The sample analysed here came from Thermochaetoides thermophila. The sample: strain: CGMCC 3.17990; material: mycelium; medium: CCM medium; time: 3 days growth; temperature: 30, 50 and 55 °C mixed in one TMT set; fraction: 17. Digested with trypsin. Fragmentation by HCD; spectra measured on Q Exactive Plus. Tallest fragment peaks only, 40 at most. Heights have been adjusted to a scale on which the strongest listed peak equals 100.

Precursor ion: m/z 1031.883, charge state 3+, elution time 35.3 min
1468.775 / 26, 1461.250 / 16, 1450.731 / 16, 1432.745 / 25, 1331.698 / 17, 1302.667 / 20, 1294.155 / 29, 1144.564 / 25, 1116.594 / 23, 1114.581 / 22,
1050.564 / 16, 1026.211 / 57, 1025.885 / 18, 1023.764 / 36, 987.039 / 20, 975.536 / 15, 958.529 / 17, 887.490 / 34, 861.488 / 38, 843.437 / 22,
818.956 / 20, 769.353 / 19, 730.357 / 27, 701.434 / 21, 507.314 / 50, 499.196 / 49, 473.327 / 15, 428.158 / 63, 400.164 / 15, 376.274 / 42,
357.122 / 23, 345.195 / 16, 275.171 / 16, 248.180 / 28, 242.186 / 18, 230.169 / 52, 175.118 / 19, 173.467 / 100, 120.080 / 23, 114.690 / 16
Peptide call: [TMT6plex]-DANAELTAELDELK[TMT6plex]QQMLDMK[TMT6plex], highly likely
Molecular formula: C124[13C]12H228N29[15N]3O44S2; Theoretical neutral mass: 3092.6342 Da; Matched intensity: 38%; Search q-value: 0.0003; Protein match: Kinesin-like protein (CTHT_0034320, G0S663); Protein positions: 522-542; Protein's organism: Chaetomium thermophilum; Observed mass: 3092.627 Da
Explained peaks:
230.169,cleaved tag
345.195,b1
376.274,y1
507.314,y2
730.357,b5
843.437,b6
861.488,y10^2
975.536,y12^2
1025.885,precursor-H2O^3
1026.211,precursor-NH3^3
1050.564,b15^2
1114.581,b16^2
1144.564,b9
1294.155,b19^2